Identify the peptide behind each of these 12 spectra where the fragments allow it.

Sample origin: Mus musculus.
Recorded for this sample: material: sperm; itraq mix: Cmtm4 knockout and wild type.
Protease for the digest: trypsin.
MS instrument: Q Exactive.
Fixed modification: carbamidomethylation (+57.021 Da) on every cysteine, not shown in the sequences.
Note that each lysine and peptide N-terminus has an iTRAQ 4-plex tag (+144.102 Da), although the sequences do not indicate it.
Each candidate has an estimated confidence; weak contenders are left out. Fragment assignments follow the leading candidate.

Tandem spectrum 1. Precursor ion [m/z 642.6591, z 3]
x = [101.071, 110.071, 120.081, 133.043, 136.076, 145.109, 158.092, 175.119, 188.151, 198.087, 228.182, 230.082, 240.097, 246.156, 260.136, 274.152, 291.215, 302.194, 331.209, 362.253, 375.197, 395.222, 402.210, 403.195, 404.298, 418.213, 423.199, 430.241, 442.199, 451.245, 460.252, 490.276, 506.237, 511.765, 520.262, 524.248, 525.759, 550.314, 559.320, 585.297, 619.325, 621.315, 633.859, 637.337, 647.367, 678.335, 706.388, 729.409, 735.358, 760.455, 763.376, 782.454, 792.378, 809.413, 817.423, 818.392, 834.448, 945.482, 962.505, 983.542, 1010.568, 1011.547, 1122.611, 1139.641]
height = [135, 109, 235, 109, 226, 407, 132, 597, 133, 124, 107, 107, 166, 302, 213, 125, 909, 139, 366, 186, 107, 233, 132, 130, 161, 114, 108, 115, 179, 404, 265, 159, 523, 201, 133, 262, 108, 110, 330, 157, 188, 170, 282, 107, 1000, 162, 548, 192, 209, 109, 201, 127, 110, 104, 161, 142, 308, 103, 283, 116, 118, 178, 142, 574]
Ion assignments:
ion	m/z
y1 +R	175.119
y3 +GV	331.209
y4 +E	460.252
y5 +V	559.320
y6 +F	706.388
y7 +Q	834.448
y8 +Q	962.505
b1 +R[Deamidated]	302.194
b3 +TS	490.276
b4 +M	621.315
b5 +G	678.335
b6 +G	735.358
y1-NH3	158.092
y7-NH3	817.423
y8-NH3	945.482
b7-H2O	818.392
imm Q	101.071
imm F	120.081
whole tag	145.109
Candidates:
- R[Deamidated]TSMGGTQQQFVEGVR [90%]
Modifications: citrullination on R1
Precursor error: +0.4 ppm

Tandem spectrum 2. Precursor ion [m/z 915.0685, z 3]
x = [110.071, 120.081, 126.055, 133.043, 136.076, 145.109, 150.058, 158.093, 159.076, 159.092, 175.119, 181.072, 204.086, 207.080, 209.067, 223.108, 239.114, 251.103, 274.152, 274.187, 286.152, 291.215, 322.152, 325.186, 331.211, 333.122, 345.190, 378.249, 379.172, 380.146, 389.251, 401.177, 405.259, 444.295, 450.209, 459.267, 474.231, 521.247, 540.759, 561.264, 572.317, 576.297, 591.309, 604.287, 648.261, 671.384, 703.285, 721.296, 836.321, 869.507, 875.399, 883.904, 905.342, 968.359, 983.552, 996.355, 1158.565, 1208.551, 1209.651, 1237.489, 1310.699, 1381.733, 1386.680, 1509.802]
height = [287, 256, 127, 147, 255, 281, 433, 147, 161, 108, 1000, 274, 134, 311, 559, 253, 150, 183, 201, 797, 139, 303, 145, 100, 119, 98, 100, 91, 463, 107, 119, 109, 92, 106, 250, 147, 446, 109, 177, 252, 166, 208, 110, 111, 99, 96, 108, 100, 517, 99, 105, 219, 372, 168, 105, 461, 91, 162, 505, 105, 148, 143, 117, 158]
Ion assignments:
ion	m/z
y1 +M	150.058
y2 +G	207.080
b1 +E	274.152
b2 +A	345.190
b3 +E	474.231
b4 +S	561.264
b5 +C	721.296
b6 +D	836.321
b7 +C	996.355
b9 +LQ	1237.489
y4-H2O	333.122
b5-H2O	703.285
a7	968.359
imm H	110.071
imm F	120.081
imm C(cam)	133.043
whole tag	145.109
Candidates:
- EAESCDCLQGFQLTHSLGGGTGSGM [90%]
Modifications: only the fixed ones
Precursor error: +1.1 ppm
Peptide ends: one end was not made by the enzyme

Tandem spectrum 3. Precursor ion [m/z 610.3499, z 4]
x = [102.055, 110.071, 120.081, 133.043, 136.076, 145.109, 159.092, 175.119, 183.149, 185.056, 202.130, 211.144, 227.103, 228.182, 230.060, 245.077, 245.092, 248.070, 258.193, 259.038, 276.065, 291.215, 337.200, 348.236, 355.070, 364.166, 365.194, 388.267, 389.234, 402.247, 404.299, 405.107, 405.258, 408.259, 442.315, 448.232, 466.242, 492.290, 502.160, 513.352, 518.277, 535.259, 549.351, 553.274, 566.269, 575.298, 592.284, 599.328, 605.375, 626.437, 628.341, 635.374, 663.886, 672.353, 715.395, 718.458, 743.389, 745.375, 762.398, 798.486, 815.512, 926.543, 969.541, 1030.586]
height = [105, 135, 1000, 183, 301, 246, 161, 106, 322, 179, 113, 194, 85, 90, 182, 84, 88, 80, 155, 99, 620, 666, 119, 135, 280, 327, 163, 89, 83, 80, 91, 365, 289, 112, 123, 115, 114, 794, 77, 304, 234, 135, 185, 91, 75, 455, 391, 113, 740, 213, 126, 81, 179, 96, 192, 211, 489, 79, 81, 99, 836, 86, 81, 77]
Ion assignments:
ion	m/z
y1 +K	291.215
y9++	549.351
y11++ +GN[Deamidated]	635.374
y12++ +G	663.886
b1 +L	258.193
b3 +LA	442.315
b4 +A	513.352
b5 +L	626.437
imm E	102.055
whole tag	145.109
Candidates:
- LLAALLEDEGGN[Deamidated]GRPLLQAAK [80%]

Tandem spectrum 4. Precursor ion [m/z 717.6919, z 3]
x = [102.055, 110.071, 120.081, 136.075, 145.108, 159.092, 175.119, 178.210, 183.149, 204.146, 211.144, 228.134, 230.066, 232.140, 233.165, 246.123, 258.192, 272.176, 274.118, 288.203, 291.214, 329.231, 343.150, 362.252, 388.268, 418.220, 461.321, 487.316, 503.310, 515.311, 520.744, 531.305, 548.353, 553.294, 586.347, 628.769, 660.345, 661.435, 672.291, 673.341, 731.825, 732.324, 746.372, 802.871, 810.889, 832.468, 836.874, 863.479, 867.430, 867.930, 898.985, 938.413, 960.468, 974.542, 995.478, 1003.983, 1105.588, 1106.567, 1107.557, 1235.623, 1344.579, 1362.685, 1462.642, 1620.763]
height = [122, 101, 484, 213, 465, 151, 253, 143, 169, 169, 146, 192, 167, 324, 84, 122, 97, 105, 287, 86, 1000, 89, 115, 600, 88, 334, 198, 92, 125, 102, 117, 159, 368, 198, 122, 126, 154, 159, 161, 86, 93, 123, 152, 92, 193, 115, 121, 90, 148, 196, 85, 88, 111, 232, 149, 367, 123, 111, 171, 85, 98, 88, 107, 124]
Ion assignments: no ion series assigned
Candidates: no peptide assigned

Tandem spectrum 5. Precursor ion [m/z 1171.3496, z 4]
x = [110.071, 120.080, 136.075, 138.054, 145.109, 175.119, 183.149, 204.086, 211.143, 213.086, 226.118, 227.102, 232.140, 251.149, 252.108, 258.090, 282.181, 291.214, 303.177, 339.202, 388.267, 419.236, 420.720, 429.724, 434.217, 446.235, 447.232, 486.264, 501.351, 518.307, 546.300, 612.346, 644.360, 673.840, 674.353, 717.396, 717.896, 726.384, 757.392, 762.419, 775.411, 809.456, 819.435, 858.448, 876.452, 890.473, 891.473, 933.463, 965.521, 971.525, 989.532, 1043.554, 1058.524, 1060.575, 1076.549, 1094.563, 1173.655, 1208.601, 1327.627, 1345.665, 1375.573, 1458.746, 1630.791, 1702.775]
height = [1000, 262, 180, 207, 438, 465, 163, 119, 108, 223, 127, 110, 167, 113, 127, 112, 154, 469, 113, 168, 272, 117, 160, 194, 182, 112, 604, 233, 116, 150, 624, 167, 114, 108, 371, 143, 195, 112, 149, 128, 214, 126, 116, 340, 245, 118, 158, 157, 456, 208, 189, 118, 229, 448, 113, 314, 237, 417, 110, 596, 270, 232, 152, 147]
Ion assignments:
ion	m/z
y1 +R	175.119
y2 +Q	303.177
y3 +M	434.217
y8	965.521
y9 +E	1094.563
y10 +N	1208.601
y11 +H	1345.665
y12 +I	1458.746
b1 +S	232.140
b3 +TN	447.232
b4 +V	546.300
b5 +Q	674.353
b6 +T	775.411
b7 +T	876.452
b8 +L	989.532
b9 +A	1060.575
b10 +L	1173.655
b22+++	933.463
y7-NH3	891.473
y7-NH3++	446.235
y9-H2O	1076.549
b6-H2O	757.392
b7-H2O	858.448
b8-H2O	971.525
b9-NH3	1043.554
a3	419.236
a4	518.307
internal PD	213.086
internal LH	251.149
internal HN	252.108
imm H	110.071
imm F	120.080
whole tag	145.109
Candidates:
- STNVQTTLALLHPDICEEEKDDVLNVIHNEGFTILMQR via the M+1 peak [80%]
- STNVQTTLALLHPDICEEEKDDVLN[Deamidated]VIHNEGFTILMQR [10%]
Either deamidation, or the instrument picked a heavier isotope.

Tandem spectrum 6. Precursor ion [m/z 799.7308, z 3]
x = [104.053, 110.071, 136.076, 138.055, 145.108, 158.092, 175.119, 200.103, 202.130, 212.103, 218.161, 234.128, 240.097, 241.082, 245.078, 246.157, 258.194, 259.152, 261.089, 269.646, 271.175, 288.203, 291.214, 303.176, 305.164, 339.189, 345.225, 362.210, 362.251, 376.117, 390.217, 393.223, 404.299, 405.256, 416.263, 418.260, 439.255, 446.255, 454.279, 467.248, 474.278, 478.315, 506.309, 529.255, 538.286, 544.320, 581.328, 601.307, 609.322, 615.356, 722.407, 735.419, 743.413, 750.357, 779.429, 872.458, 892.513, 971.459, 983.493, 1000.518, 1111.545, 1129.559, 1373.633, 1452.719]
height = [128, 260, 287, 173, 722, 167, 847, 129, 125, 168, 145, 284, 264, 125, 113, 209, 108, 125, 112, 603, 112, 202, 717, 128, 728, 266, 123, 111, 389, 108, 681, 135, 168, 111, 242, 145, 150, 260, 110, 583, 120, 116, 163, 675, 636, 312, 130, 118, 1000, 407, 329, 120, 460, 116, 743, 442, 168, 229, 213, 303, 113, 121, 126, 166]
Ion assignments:
ion	m/z
y1 +R	175.119
y2 +L	288.203
y3 +Q	416.263
y4 +Q	544.320
y5 +A	615.356
y6 +Q	743.413
y7 +E	872.458
y8 +Q	1000.518
y9 +E	1129.559
y11 +ED	1373.633
b1 +G	202.130
b2 +H	339.189
b3 +Q	467.248
b3++	234.128
b4 +A	538.286
b4++	269.646
b5 +A	609.322
b5++	305.164
b6 +L	722.407
b7 +G	779.429
b7++	390.217
b8 +L	892.513
b19++	1111.545
y1-NH3	158.092
y2-NH3	271.175
y8-NH3	983.493
a3	439.255
a5	581.328
internal QA	200.103
internal ED	245.078
internal ME	261.089
internal MED	376.117
imm M	104.053
imm H	110.071
whole tag	145.108
Candidates:
- GHQAALGLMEDEQEQAQQLR via the M+1 peak [99%]
Modifications: only the fixed ones

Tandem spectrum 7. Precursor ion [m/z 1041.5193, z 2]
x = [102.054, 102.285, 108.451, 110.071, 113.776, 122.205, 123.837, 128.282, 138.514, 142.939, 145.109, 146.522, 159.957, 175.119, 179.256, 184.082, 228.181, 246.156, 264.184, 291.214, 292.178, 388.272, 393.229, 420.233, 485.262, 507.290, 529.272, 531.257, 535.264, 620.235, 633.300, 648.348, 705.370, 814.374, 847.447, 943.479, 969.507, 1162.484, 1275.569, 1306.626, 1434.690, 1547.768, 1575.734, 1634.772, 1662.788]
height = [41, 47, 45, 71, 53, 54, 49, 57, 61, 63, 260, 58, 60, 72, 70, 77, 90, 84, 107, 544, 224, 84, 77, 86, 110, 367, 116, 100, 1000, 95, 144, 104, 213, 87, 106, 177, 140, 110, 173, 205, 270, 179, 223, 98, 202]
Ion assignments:
ion	m/z
y1 +K	291.214
y3 +SE	507.290
y7	943.479
y10 +AYE	1306.626
y12 +GA	1434.690
y13 +L	1547.768
b1 +F	292.178
b2 +Q	420.233
b3 +D	535.264
b4 +L	648.348
b5 +G	705.370
b7 +AA	847.447
b13	1575.734
b14 +S	1662.788
a1	264.184
a14	1634.772
imm E	102.054
whole tag	145.109
Candidates:
- FQDLGAAYEVLSDSEK and a sodium ion in place of a proton (+21.982 Da), position not fixed by the fragments [90%]

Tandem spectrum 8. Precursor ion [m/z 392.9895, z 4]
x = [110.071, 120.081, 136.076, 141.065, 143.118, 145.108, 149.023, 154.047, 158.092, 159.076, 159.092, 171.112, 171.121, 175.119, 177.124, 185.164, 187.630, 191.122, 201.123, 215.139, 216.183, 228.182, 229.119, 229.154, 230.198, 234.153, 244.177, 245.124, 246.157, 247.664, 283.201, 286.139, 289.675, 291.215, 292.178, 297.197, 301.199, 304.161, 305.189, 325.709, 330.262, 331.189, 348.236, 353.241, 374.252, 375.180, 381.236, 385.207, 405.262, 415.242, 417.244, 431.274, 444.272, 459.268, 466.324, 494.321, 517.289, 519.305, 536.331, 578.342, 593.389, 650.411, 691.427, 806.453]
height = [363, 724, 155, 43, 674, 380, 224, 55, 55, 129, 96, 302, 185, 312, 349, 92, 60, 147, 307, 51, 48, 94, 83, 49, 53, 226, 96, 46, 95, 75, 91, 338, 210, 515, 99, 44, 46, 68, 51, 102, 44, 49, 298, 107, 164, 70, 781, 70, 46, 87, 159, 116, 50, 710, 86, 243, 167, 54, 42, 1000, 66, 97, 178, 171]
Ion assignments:
ion	m/z
y1 +K	291.215
y2 +G	348.236
y3 +T[Dehydrated]	431.274
y4 +F	578.342
y4++	289.675
y5 +I	691.427
y6 +D	806.453
b1 +V	244.177
b2 +H	381.236
b2++	191.122
b3 +L	494.321
b3++	247.664
b4 +V	593.389
b4++	297.197
b5 +G	650.411
b5++	325.709
a1	216.183
a2	353.241
a3	466.324
internal T[Dehydrated]G	141.065
internal GI-CO	143.118
internal GI	171.112
internal ID-CO	201.123
internal ID	229.119
internal GID	286.139
internal VGID	385.207
imm H	110.071
imm F	120.081
whole tag	145.108
Candidates:
- VHLVGIDIFT[Dehydrated]GK [90%]
Modifications: dehydration on T10
Precursor error: -2.6 ppm

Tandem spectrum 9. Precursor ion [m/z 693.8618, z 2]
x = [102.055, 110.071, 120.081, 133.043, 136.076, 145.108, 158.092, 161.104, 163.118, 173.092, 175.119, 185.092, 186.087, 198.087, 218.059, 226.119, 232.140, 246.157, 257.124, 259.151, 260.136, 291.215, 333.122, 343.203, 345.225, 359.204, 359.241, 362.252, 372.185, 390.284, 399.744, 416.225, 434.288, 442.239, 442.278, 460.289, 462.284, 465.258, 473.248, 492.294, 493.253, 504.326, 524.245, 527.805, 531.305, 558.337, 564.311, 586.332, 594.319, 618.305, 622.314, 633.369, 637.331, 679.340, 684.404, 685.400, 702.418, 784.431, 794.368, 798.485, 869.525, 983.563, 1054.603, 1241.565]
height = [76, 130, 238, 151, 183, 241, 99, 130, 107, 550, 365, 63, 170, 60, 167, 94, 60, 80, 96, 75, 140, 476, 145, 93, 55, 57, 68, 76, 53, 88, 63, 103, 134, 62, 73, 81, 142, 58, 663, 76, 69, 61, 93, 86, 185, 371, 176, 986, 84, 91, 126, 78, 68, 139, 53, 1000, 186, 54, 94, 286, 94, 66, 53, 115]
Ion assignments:
ion	m/z
y2 +GP	173.092
y3 +C	333.122
b1 +D	260.136
b2 +V	359.204
b3 +G	416.225
b4 +G	473.248
b5 +I	586.332
b6 +V	685.400
b7 +L	798.485
b8 +A	869.525
b9 +N	983.563
b10 +A	1054.603
a1	232.140
a5	558.337
internal AN-CO	158.092
internal AN	186.087
internal CG	218.059
internal ANA	257.124
imm C(cam)	133.043
whole tag	145.108
Candidates:
- DVGGIVLANACGP [99%]
Modifications: only the fixed ones
Precursor error: -0.3 ppm
Peptide ends: one end was not made by the enzyme

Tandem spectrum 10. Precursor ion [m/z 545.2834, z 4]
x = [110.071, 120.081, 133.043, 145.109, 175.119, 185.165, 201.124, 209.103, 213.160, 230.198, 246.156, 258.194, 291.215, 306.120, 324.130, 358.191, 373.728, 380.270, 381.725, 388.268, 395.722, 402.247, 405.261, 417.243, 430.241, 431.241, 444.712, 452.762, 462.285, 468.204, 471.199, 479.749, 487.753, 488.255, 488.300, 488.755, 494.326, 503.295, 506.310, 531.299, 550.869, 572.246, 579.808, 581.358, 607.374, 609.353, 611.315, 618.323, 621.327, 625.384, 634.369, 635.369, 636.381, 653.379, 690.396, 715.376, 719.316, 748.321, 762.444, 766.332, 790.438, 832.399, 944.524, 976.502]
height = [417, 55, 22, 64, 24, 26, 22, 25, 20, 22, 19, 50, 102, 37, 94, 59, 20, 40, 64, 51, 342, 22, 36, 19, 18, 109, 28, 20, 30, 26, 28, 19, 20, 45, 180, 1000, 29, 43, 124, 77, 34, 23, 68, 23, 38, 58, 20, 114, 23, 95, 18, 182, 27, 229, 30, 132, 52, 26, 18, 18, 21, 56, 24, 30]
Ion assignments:
ion	m/z
y1 +K	291.215
y3 +T[Dehydrated]E	503.295
y4 +D	618.323
y5 +P	715.376
y5++	358.191
b1 +L	258.194
b2 +F	405.261
b3 +T	506.310
b4 +F	653.379
b5 +H	790.438
b5++	395.722
b6++ +A	431.241
b7 +D	976.502
b7++	488.755
y2-H2O	402.247
b3-H2O	488.300
b4-H2O	635.369
b7-H2O++	479.749
a1	230.198
a4	625.384
a5	762.444
internal HA	209.103
internal HAD	324.130
internal FHAD	471.199
internal ICTL	488.255
imm H	110.071
imm F	120.081
imm C(cam)	133.043
whole tag	145.109
Candidates:
- LFTFHADICTLPDT[Dehydrated]EK [45%]
- LFTFHADICTLPDTE[Dehydrated]K [35%]
Localization is not certain.

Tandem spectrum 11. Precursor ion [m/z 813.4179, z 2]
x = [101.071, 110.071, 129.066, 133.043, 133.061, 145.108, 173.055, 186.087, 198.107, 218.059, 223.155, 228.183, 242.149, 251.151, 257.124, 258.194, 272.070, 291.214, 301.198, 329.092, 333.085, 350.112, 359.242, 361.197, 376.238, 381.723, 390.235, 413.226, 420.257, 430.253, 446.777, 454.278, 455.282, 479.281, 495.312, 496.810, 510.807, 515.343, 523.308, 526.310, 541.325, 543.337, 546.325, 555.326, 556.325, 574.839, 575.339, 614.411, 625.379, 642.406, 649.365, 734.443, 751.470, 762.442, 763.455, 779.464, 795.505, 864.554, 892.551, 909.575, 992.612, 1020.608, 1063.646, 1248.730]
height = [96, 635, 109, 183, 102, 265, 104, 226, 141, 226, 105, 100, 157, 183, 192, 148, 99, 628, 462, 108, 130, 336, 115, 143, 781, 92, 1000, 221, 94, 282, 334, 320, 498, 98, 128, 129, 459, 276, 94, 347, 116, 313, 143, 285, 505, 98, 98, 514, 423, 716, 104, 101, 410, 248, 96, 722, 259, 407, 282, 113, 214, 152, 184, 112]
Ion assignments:
ion	m/z
y1 +N	133.061
y3 +CG	350.112
b2 +RE	430.253
b3 +I	543.337
b4 +V	642.406
b5 +H	779.464
b6 +I	892.551
b6++	446.777
b7 +Q	1020.608
b7++	510.807
b8++ +A	546.325
b9++ +G	574.839
y2-NH3	173.055
y3-NH3	333.085
b2-NH3	413.226
b3-NH3	526.310
b4-NH3	625.379
b5-NH3	762.442
a3	515.343
a4	614.411
a5	751.470
a6	864.554
a7	992.612
internal QAG	257.124
imm Q	101.071
imm H	110.071
imm C(cam)	133.043
whole tag	145.108
b9++ M+1	575.339
Candidates:
- REIVHIQAGQCGN [50%]
- REIVHLQAGQCGN [50%]
Mass alone cannot separate the I and L versions.

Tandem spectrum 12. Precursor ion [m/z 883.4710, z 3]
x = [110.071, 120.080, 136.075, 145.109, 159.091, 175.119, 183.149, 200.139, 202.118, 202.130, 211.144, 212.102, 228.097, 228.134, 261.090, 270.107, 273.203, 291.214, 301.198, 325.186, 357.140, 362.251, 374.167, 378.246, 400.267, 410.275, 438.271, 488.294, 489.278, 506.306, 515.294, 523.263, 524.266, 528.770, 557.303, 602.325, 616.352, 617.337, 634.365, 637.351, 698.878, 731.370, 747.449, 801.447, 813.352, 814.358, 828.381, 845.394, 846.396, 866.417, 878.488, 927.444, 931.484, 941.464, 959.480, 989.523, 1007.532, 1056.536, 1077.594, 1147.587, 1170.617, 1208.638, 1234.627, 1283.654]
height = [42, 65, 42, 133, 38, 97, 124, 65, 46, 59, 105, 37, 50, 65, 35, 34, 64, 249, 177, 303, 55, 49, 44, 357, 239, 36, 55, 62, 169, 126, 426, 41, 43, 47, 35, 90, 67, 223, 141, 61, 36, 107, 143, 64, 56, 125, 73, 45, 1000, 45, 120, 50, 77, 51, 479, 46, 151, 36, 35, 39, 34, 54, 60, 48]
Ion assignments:
ion	m/z
y1 +K	291.214
y2 +S	378.246
y3 +Q	506.306
y4 +Q	634.365
y5 +L	747.449
y6 +M	878.488
y7 +E	1007.532
b1 +G	202.130
b2 +V	301.198
b3 +V	400.267
b4 +D	515.294
b5 +S	602.325
b6 +E	731.370
b7 +D	846.396
b8 +L	959.480
b9 +P	1056.536
b11 +LN	1283.654
y3-H2O	488.294
y3-NH3	489.278
y4-H2O	616.352
y4-NH3	617.337
y7-H2O	989.523
b7-H2O	828.381
b8-H2O	941.464
a2	273.203
a8	931.484
internal LP-CO	183.149
internal LN-CO	200.139
internal LP	211.144
internal LN	228.134
internal EM	261.090
internal PLN	325.186
internal LPLN	438.271
whole tag	145.109
Candidates:
- GVVDSEDLPLNISREMLQQSK via the M+2 peak [99%]
Modifications: only the fixed ones